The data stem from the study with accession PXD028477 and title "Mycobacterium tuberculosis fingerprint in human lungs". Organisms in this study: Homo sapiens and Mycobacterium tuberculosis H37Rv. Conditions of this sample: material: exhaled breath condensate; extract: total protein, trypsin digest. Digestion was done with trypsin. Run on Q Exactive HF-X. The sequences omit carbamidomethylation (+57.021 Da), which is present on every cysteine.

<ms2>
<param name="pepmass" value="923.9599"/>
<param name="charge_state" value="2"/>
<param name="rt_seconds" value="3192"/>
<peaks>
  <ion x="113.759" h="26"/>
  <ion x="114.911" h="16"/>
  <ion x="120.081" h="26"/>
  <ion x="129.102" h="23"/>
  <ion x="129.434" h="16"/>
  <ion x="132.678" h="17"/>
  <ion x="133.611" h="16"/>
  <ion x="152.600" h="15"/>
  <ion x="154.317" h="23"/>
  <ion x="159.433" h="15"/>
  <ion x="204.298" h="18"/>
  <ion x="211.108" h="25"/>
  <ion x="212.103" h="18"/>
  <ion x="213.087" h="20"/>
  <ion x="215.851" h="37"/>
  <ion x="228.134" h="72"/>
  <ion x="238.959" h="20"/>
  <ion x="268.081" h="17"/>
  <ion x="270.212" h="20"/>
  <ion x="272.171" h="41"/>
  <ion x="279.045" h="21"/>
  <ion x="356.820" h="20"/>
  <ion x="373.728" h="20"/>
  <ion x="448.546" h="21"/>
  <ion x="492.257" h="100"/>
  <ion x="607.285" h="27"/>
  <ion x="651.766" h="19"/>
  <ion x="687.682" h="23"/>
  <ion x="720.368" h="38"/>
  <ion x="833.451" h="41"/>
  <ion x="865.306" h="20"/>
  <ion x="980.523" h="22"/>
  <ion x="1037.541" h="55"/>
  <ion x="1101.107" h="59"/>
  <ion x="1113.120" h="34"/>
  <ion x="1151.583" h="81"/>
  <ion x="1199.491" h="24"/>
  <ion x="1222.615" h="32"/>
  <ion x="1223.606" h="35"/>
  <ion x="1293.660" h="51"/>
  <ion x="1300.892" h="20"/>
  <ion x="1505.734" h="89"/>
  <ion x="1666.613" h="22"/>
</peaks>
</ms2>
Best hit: LNNPDAANGFILDGYPR
ID confidence: 0.99
Molecular formula: C82H123N23O26
Monoisotopic mass: 1845.9010 Da
Precursor error: +2.3 ppm
Intensity explained: 57%
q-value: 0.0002
Protein match: Adenylate kinase (adk, P9WKF5)
Location: 72-88
Observed mass: 1845.905 Da
What each peak is: 120.08 -> immonium F; 211.11 -> b2-NH3; 212.10 -> int NP; 213.09 -> int PD; 228.13 -> b2; 272.17 -> y2; 492.26 -> y4; 607.29 -> y5; 720.37 -> y6; 833.45 -> y7; 980.52 -> y8; 1037.54 -> y9; 1151.58 -> y10; 1222.62 -> y11; 1223.61 -> b12-NH3; 1293.66 -> y12; 1505.73 -> y14